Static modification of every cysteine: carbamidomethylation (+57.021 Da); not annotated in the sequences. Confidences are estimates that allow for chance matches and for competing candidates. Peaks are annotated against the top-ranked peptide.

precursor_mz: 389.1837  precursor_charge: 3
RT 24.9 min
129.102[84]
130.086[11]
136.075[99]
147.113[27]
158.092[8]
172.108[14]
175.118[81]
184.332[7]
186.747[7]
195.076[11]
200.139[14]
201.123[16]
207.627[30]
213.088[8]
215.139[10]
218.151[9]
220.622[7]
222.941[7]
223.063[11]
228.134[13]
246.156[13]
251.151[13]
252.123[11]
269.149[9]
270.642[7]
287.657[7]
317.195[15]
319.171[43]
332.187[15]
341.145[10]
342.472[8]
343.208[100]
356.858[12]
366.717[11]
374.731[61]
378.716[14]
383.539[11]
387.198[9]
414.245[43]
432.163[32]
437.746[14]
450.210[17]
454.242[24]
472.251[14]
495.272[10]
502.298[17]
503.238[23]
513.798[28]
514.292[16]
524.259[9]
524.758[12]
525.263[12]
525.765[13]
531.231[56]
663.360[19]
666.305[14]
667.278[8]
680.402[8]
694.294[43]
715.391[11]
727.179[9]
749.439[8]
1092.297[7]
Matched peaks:
y1+ +R: 175.12
y2+ +A: 246.16
y3+ +P: 343.21
y3++: 172.11
y4+ +E: 472.25
b3+ +CRD: 432.16
b4+ +V: 531.23
b5+ +Y: 694.29
y1-NH3+: 158.09
y4-H2O+: 454.24
a4+: 503.24
a5+: 666.31
immonium Y: 136.08
Likeliest peptide: CRDVYEPAR
Conf.: 0.99
PTMs: only the fixed ones
Error: -4.6 ppm
Share of listed intensity explained: 40%
Bond coverage: 6 of 8
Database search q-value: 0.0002
Measured neutral mass: 1164.529 Da

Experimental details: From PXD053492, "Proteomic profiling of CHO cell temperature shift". The biological material was derived from Cricetulus griseus. Sample details: strain: CHO-K1 (monoclonal antibody producing); material: cells; medium: SFM-II; treatment: temperature shift to 31 °C. Protease: trypsin. Instrument = Orbitrap Eclipse; fragmentation = HCD.